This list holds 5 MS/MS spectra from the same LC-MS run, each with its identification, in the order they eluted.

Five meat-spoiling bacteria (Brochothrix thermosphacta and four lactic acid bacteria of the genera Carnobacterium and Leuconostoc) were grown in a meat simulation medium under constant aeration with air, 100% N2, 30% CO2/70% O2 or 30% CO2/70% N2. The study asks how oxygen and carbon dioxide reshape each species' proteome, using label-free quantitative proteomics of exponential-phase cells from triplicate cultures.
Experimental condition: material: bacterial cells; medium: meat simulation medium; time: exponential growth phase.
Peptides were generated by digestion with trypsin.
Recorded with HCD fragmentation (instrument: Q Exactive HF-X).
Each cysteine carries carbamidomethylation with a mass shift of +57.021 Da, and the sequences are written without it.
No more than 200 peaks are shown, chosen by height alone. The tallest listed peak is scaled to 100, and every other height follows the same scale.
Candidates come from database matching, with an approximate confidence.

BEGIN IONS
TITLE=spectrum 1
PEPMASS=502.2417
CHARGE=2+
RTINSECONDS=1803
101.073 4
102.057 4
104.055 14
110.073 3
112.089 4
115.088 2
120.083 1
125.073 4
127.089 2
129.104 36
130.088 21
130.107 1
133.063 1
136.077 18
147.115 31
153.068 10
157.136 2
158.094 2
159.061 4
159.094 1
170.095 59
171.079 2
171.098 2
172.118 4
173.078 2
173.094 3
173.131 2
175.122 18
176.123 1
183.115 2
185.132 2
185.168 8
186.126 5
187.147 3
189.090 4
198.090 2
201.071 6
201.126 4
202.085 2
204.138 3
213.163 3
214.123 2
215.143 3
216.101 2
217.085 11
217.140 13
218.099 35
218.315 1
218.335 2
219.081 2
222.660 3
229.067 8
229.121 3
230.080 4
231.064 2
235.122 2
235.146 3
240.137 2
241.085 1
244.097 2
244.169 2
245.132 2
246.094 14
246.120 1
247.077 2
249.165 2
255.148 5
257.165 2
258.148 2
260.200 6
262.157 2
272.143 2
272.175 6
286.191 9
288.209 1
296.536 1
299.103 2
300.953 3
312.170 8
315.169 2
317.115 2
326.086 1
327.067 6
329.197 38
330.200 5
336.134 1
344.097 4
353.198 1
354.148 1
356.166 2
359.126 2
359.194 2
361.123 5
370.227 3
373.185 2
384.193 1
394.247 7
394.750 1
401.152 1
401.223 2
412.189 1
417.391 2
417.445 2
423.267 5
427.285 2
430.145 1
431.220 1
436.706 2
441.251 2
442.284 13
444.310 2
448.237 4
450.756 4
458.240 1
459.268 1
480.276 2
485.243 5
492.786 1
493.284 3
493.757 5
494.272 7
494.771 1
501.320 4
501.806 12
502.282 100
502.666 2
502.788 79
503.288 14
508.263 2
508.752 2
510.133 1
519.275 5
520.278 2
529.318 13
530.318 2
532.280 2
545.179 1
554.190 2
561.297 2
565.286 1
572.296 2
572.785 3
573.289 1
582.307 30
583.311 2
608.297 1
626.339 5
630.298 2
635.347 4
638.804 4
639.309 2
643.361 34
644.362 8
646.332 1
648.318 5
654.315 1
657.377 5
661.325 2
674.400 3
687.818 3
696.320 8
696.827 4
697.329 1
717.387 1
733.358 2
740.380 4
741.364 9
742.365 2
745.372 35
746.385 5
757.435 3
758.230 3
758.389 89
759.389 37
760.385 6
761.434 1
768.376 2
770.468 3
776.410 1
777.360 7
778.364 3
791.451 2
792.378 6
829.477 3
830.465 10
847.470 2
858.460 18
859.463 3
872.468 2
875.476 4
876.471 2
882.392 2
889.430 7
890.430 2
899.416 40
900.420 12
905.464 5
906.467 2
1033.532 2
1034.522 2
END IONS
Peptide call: NMDNSIGPR
Match probability: 99%
Modified residues: none
Precursor mass error: +13.5 ppm
Protein match: Putative pre-16S rRNA nuclease (ruvX, A0AAW9K9L0)
Observed mass: 1002.469 Da
Residues whose order the peaks leave open: none
Interpreted peaks: 175.122: y1; 272.175: y2; 329.197: y3; 442.284: y4; 529.318: y5; 643.361: y6; 758.389: y7; 889.430: y8; 246.094: b2; 361.123: b3; 158.094: y1-NH3; 255.148: y2-NH3; 312.170: y3-NH3; 626.339: y6-NH3; 740.380: y7-H2O; 741.364: y7-NH3; 436.706: y8-NH3^2+; 229.067: b2-NH3; 344.097: b3-NH3; 545.179: b5-NH3; 218.099: a2; 240.137: internal-SIG-H2O; 258.148: internal-SIG; 299.103: internal-DNS-H2O; 315.169: internal-NSI; 317.115: internal-DNS; 104.055: M immonium; 112.089: R-NH3 immonium; 176.123: y1 iso1; 330.200: y3 iso1; 530.318: y5 iso1; 644.362: y6 iso1; 742.365: y7-NH3 iso1; 759.389: y7 iso1; 890.430: y8 iso1

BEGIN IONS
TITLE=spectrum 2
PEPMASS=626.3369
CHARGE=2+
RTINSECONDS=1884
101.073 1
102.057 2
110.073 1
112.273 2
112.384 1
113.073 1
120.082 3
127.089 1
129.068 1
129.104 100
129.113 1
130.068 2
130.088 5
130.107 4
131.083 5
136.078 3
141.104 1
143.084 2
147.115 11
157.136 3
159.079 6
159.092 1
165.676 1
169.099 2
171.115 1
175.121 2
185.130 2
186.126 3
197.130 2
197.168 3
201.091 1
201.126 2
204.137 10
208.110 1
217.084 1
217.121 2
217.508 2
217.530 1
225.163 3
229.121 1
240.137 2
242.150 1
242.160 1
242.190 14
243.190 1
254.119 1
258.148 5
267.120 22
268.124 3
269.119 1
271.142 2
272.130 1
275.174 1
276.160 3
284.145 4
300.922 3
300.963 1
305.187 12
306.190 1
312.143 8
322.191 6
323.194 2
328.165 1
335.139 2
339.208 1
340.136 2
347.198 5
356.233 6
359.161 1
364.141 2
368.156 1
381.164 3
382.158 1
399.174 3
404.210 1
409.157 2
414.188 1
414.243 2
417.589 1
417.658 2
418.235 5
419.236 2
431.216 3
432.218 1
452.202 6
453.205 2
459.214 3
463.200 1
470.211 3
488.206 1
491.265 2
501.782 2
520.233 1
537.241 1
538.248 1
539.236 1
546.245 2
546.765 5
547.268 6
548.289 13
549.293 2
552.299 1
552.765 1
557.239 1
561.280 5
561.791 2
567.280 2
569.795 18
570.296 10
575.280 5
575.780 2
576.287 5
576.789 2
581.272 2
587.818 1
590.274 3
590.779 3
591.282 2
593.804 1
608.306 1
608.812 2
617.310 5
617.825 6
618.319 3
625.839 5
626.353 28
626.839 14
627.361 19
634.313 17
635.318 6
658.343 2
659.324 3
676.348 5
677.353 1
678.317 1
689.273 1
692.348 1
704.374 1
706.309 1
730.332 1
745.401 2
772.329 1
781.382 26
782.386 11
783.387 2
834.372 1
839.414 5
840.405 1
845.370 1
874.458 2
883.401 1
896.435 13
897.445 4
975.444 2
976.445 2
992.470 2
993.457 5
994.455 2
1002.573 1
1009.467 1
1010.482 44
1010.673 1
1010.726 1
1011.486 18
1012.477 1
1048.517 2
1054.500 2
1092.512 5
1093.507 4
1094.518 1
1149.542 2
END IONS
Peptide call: LKNGYQGWTGK
Match probability: 99%
Modified residues: none
Precursor mass error: +14.7 ppm
Protein match: Rhodanese-like domain-containing protein (RAK27_06245, A0AAW9JP61)
Observed mass: 1250.659 Da
Residues whose order the peaks leave open: none
Interpreted peaks: 147.115: y1; 204.137: y2; 305.187: y3; 491.265: y4; 548.289: y5; 676.348: y6; 839.414: y7; 896.435: y8; 1010.482: y9; 569.795: y10^2+; 242.190: b2; 356.233: b3; 704.374: b6; 129.104: y1-H2O; 130.088: y1-NH3; 186.126: y2-H2O; 658.343: y6-H2O; 659.324: y6-NH3; 992.470: y9-H2O; 993.457: y9-NH3; 561.280: y10-NH3^2+; 225.163: b2-NH3; 339.208: b3-NH3; 617.825: precursor-NH3^2+; 335.139: internal-NGY; 463.200: internal-NGYQ; 101.073: Q immonium; 136.078: Y immonium; 159.092: W immonium; 306.190: y3 iso1; 549.293: y5 iso1; 570.296: y10^2+ iso1; 677.353: y6 iso1; 897.445: y8 iso1; 994.455: y9-NH3 iso1; 1011.486: y9 iso1

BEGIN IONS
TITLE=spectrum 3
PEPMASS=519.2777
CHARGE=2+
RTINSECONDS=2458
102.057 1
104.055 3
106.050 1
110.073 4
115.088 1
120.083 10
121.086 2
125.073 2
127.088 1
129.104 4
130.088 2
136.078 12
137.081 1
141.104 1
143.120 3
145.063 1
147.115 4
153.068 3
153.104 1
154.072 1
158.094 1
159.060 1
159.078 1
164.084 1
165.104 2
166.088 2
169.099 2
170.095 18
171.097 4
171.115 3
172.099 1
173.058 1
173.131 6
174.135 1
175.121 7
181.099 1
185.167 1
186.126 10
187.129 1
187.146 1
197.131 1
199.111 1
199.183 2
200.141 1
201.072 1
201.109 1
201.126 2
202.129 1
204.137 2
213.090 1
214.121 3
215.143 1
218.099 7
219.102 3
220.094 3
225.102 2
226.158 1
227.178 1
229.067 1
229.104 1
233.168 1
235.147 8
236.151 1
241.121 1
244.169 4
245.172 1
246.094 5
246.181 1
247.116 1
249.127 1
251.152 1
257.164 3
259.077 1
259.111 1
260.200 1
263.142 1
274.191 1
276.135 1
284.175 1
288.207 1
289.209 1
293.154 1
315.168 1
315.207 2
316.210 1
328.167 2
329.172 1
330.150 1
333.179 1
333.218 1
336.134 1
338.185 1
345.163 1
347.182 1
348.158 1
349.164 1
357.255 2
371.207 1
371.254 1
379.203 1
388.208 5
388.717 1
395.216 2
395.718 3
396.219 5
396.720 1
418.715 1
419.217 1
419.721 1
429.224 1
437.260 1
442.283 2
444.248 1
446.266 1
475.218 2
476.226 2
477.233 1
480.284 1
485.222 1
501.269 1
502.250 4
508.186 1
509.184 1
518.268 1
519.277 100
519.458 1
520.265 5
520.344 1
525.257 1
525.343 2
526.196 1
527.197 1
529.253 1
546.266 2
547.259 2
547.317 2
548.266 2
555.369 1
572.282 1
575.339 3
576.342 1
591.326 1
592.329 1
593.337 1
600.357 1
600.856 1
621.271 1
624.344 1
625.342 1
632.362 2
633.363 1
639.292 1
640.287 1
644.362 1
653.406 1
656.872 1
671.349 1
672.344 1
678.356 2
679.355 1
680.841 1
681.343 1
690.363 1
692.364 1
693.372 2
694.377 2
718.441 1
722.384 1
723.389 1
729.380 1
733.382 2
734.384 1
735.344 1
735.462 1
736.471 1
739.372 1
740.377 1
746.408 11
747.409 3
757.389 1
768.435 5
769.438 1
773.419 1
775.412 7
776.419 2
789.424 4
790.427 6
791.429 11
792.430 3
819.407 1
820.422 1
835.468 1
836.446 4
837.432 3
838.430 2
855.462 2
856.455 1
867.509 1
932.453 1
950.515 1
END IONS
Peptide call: VYPMTLEGK
Match probability: 99%
Modified residues: none
Precursor mass error: +14.0 ppm
Observed mass: 1036.541 Da
Residues whose order the peaks leave open: V1-Y2
Interpreted peaks: 147.115: y1; 204.137: y2; 333.179: y3; 446.266: y4; 547.317: y5; 678.356: y6; 775.412: y7; 388.208: y7^2+; 263.142: b2; 129.104: y1-H2O; 130.088: y1-NH3; 186.126: y2-H2O; 315.168: y3-H2O; 379.203: y7-H2O^2+; 235.147: a2; 519.277: precursor^2+; 102.057: E immonium; 104.055: M immonium; 136.078: Y immonium; 137.081: Y immonium iso1; 187.129: y2-H2O iso1; 236.151: a2 iso1; 679.355: y6 iso1; 776.419: y7 iso1
Probably mixed in: GLVDGAPAPIK [z=2] - 171.115: b2; 260.200: y2; 357.255: y3; 525.343: y5; 653.406: y7; 768.435: y8; 867.509: y9

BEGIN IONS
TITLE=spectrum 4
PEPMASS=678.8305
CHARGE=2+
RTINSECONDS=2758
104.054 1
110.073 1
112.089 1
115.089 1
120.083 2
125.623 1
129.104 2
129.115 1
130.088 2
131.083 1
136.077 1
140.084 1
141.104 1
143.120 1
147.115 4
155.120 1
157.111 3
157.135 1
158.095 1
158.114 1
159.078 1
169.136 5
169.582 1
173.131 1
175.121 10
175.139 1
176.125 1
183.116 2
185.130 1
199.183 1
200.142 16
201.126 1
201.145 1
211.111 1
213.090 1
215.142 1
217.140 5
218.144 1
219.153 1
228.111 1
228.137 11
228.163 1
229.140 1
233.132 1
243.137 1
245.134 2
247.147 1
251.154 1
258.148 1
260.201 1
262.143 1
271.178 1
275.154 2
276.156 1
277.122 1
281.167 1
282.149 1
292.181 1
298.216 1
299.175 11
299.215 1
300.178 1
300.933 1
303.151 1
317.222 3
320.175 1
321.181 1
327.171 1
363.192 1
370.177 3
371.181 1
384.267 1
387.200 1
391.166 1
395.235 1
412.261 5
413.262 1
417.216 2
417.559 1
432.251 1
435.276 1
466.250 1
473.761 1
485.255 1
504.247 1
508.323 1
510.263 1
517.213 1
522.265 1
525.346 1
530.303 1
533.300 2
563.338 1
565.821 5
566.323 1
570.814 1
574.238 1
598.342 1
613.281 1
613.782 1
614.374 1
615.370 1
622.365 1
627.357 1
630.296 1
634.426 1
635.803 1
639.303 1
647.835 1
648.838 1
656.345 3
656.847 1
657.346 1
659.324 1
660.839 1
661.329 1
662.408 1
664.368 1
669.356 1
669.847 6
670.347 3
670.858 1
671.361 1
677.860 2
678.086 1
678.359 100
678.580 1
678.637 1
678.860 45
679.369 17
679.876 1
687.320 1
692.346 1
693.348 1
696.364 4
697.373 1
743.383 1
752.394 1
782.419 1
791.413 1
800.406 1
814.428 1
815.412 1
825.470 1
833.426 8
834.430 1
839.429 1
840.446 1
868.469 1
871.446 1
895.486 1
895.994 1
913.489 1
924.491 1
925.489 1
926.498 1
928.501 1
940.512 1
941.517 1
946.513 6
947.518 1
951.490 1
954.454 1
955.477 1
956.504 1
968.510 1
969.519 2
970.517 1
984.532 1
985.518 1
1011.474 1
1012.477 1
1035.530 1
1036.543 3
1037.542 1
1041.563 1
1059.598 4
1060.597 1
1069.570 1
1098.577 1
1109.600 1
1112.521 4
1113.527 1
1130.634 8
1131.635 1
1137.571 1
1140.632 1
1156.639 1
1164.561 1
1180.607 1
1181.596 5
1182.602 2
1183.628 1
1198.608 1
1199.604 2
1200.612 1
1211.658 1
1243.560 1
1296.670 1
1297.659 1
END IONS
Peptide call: LMTGDSLEFTDK
Match probability: 90%
Modified residues: none
Precursor mass error: +13.7 ppm
Protein match: Transcription termination factor Rho (rho, A0AAW9JQD7)
Observed mass: 1355.646 Da
Residues whose order the peaks leave open: none
Interpreted peaks: 147.115: y1; 262.143: y2; 363.192: y3; 510.263: y4; 639.303: y5; 752.394: y6; 839.429: y7; 954.454: y8; 1011.474: y9; 1112.521: y10; 1243.560: y11; 245.134: b2; 129.104: y1-H2O; 130.088: y1-NH3; 613.281: y11-H2O^2+; 217.140: a2; 104.054: M immonium; 120.083: F immonium; 218.144: a2 iso1; 613.782: y11-H2O^2+ iso1; 1012.477: y9 iso1; 1113.527: y10 iso1

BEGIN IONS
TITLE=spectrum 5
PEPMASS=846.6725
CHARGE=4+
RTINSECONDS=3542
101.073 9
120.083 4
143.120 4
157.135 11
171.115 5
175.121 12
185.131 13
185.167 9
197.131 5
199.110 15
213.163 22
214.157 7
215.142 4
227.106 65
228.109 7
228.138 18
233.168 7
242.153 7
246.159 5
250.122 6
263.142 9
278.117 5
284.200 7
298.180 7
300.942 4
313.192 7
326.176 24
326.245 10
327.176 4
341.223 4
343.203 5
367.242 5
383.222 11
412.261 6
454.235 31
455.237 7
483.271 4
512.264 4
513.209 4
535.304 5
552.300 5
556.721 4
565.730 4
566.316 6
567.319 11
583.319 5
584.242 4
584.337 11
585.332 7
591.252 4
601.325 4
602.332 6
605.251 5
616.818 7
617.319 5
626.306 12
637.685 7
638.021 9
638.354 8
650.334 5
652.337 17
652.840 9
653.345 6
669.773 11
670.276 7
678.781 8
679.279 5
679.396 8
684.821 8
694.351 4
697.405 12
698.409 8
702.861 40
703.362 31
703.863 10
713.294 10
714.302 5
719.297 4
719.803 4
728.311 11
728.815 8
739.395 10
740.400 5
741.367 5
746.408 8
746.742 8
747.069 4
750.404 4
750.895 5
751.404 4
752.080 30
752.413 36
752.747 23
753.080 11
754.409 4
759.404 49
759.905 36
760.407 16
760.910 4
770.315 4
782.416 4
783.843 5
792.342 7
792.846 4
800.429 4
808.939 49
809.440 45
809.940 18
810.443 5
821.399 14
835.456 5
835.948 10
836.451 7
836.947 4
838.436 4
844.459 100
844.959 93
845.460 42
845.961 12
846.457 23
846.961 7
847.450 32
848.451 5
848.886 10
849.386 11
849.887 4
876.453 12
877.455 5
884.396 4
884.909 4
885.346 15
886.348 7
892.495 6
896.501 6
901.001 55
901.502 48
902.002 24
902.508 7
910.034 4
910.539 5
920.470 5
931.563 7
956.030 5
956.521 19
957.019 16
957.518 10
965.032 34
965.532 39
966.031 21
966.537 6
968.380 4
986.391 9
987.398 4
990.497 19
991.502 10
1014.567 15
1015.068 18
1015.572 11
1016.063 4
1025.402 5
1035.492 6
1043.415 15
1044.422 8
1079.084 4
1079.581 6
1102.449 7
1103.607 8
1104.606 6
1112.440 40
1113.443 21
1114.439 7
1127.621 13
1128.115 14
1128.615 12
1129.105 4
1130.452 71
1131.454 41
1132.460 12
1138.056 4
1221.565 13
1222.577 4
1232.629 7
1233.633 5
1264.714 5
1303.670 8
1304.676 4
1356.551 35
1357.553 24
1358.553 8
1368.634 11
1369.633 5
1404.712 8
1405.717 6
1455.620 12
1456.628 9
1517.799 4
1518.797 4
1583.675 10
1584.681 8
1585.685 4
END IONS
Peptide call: (-17.03)-QYATHEGDTGSPEVQIAVLTAEINHLNEHAR
Match probability: 99%
Modified residues: cyclisation to pyroglutamate on the N-terminus
Precursor mass error: +12.7 ppm
Protein match: Small ribosomal subunit protein uS15 (rpsO, A0A2R8A0S9)
Observed mass: 3382.661 Da
Residues whose order the peaks leave open: Q1-E6
Interpreted peaks: 175.121: y1; 246.159: y2; 383.222: y3; 512.264: y4; 626.306: y5; 739.395: y6; 876.453: y7; 990.497: y8; 552.300: y9^2+; 1232.629: y10; 616.818: y10^2+; 1303.670: y11; 652.337: y11^2+; 1404.712: y12; 702.861: y12^2+; 1517.799: y13; 759.404: y13^2+; 808.939: y14^2+; 844.459: y15^2+; 901.001: y16^2+; 965.032: y17^2+; 1014.567: y18^2+; 1079.084: y19^2+; 1127.621: y20^2+; 752.080: y20^3+; 713.294: b6; 770.315: b7; 885.346: b8; 986.391: b9; 1043.415: b10; 1130.452: b11; 565.730: b11^2+; 1356.551: b13; 678.781: b13^2+; 1455.620: b14; 728.311: b14^2+; 1583.675: b15; 792.342: b15^2+; 848.886: b16^2+; 694.351: y12-NH3^2+; 750.404: y13-H2O^2+; 750.895: y13-NH3^2+; 800.429: y14-NH3^2+; 835.456: y15-H2O^2+; 835.948: y15-NH3^2+; 892.495: y16-NH3^2+; 956.030: y17-H2O^2+; 956.521: y17-NH3^2+; 968.380: b9-H2O; 1025.402: b10-H2O; 513.209: b10-H2O^2+; 1112.440: b11-H2O; 556.721: b11-H2O^2+; 605.251: b12-H2O^2+; 669.773: b13-H2O^2+; 719.803: b14-NH3^2+; 143.120: internal-AV-CO; 157.135: internal-IA-CO; 171.115: internal-AV; 185.131: internal-IA; 185.167: internal-VL-CO; 197.131: internal-LT-H2O; 199.110: internal-PE-CO; 213.163: internal-VL; 214.157: internal-QI-CO; 215.142: internal-LT; 227.106: internal-PE; 228.138: internal-VQ; 242.153: internal-QI; 284.200: internal-IAV; 313.192: internal-QIA; 326.176: internal-PEV; 341.223: internal-VQI; 412.261: internal-VQIA; 454.235: internal-PEVQ; 567.319: internal-PEVQI; 101.073: Q immonium; 228.109: internal-PE iso1; 327.176: internal-PEV iso1; 455.237: internal-PEVQ iso1; 617.319: y10^2+ iso1; 652.840: y11^2+ iso1; 653.345: y11^2+ iso2; 670.276: b13-H2O^2+ iso1; 679.279: b13^2+ iso1; 703.362: y12^2+ iso1; 703.863: y12^2+ iso2; 714.302: b6 iso1; 728.815: b14^2+ iso1; 740.400: y6 iso1; 752.413: y20^3+ iso1; 752.747: y20^3+ iso2; 753.080: y20^3+ iso3; 759.905: y13^2+ iso1; 760.407: y13^2+ iso2; 760.910: y13^2+ iso3; 792.846: b15^2+ iso1; 809.440: y14^2+ iso1; 809.940: y14^2+ iso2; 810.443: y14^2+ iso3; 836.451: y15-NH3^2+ iso1; 836.947: y15-NH3^2+ iso2; 844.959: y15^2+ iso1; 845.460: y15^2+ iso2; 845.961: y15^2+ iso3; 849.386: b16^2+ iso1; 849.887: b16^2+ iso2; 877.455: y7 iso1; 886.348: b8 iso1; 901.502: y16^2+ iso1; 902.002: y16^2+ iso2; 902.508: y16^2+ iso3; 957.019: y17-NH3^2+ iso1; 957.518: y17-NH3^2+ iso2; 965.532: y17^2+ iso1; 966.031: y17^2+ iso2; 966.537: y17^2+ iso3; 987.398: b9 iso1; 991.502: y8 iso1; 1015.068: y18^2+ iso1; 1015.572: y18^2+ iso2; 1044.422: b10 iso1; 1079.581: y19^2+ iso1; 1113.443: b11-H2O iso1; 1114.439: b11-H2O iso2; 1128.115: y20^2+ iso1; 1128.615: y20^2+ iso2; 1131.454: b11 iso1; 1132.460: b11 iso2; 1233.633: y10 iso1; 1304.676: y11 iso1; 1357.553: b13 iso1; 1358.553: b13 iso2; 1405.717: y12 iso1; 1456.628: b14 iso1; 1518.797: y13 iso1; 1584.681: b15 iso1; 1585.685: b15 iso2